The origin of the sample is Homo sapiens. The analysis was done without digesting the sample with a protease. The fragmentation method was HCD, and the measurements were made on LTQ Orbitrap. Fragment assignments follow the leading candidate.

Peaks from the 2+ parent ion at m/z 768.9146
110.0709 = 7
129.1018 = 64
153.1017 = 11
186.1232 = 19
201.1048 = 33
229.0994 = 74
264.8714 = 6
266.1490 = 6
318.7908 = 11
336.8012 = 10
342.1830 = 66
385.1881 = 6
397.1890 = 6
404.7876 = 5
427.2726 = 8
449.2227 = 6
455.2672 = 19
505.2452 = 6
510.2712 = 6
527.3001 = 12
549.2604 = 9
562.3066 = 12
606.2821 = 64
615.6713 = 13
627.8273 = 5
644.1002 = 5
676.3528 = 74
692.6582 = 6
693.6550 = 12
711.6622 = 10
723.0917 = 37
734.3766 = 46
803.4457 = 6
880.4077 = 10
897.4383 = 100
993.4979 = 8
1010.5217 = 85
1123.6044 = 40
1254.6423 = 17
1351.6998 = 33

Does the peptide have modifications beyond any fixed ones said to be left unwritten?
Nope.

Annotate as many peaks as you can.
[(549.2604, "y5"), (606.2821, "y6 +G"), (734.3766, "y7 +K"), (897.4383, "y8 +Y"), (449.2227, "y8++"), (1010.5217, "y9 +I"), (1123.6044, "y10 +I"), (562.3066, "y10++"), (1254.6423, "y11 +M"), (627.8273, "y11++"), (1351.6998, "y12 +P"), (676.3528, "y12++"), (186.1232, "b2 +GK"), (527.3001, "b5 +PMI"), (803.4457, "b7 +IY"), (880.4077, "y8-NH3"), (993.4979, "y9-NH3"), (266.1490, "b3-NH3"), (397.1890, "b4-NH3"), (510.2712, "b5-NH3"), (201.1048, "internal PM-CO"), (229.0994, "internal PM"), (342.1830, "internal PMI"), (455.2672, "internal PMII")]

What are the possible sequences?
1. GKPMIIYKGGTSRE [high]

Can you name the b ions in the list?
b2, b5 and b7.

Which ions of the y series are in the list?
y5, y6, y7, y8, y9, y10, y11 and y12.